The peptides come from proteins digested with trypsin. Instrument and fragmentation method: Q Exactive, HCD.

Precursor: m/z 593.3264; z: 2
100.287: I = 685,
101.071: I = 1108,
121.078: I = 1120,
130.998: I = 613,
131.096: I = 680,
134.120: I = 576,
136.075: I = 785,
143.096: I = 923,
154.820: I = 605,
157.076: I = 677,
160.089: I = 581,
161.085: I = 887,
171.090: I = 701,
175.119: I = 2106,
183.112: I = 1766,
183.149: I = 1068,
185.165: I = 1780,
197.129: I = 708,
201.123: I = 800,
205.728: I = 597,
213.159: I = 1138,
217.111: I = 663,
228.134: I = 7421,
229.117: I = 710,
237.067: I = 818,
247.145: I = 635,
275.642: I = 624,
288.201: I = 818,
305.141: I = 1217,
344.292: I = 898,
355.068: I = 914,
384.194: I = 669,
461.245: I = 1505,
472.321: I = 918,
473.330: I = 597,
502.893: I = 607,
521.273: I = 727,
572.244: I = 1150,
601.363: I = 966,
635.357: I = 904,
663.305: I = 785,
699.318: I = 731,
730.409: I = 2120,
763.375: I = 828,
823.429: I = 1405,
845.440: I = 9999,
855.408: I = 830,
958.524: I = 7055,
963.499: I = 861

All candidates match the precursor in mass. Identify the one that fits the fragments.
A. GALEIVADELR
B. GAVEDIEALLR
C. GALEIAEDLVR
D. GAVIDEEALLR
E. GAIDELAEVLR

Best fit: D
b and y ions that find a matching peak: 2 for A, 6 for B, 1 for C, 8 for D and 2 for E.

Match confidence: high
What each peak is:
y7: 845.440
b3: 228.134
y8: 958.524
y6: 730.409
y1: 175.119
internal VI-28: 185.165
internal VI: 213.159
a2: 101.071
y5: 601.363
y4: 472.321
y2: 288.201
internal ID-28: 201.123
internal ID: 229.117